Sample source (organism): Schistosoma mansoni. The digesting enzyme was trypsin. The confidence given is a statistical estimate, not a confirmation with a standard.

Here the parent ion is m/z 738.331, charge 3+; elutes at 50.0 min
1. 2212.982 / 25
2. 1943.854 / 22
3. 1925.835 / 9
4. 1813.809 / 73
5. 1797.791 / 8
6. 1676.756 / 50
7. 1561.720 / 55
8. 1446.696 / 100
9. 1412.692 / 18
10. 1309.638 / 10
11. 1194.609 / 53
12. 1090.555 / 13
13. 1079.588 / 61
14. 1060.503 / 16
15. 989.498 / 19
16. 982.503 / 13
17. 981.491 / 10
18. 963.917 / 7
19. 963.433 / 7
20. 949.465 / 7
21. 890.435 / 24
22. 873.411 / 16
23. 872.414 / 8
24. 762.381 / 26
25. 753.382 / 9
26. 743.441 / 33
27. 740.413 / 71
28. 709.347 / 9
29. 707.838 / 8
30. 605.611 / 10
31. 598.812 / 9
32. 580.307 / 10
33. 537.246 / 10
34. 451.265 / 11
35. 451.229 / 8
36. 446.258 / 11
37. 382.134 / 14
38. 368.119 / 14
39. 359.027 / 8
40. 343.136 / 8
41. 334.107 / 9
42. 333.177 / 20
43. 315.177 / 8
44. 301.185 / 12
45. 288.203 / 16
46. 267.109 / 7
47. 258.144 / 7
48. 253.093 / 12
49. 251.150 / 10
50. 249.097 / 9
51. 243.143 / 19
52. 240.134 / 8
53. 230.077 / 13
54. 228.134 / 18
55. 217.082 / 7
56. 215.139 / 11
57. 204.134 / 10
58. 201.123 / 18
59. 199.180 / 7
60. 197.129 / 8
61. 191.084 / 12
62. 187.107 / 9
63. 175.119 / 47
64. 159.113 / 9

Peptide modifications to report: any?
None to report.

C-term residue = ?
R (arginine).

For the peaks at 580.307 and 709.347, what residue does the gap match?
The gap is 129.040, which matches glutamate (E), residue mass 129.043.

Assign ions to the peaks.
- 1446.696: y11+
- 1813.809: y14+
- 1079.588: y8+
- 1561.720: y12+
- 1194.609: y9+
- 1676.756: y13+
- 175.119: y1+
- 2212.982: prec+
- 382.134: internal EHD
- 368.119: internal HDD
- 253.093: internal HD
- 451.265: y3+
- 215.139: internal IT
- 580.307: y4+
- 537.246: b6+
- 1309.638: y10+
- 709.347: y5+
- 249.097: internal EH-H2O
- 1925.835: y15-NH3+
- 197.129: internal IT-H2O
- 267.109: internal EH
- 949.465: y7-NH3+

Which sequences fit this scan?
GGGVEHDDHDDITREELYR (confidence 0.99)

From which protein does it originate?
NADH dehydrogenase [ubiquinone] 1 beta subcomplex subunit 10 (G4VK46), residues 2 to 20.

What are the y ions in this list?
y1, y3, y4, y5, y8, y9, y10, y11, y12, y13 and y14.

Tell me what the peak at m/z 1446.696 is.
m/z 1446.696 is due to y11+, that is, the last 11 residues (HDDITREELYR), charge 1+.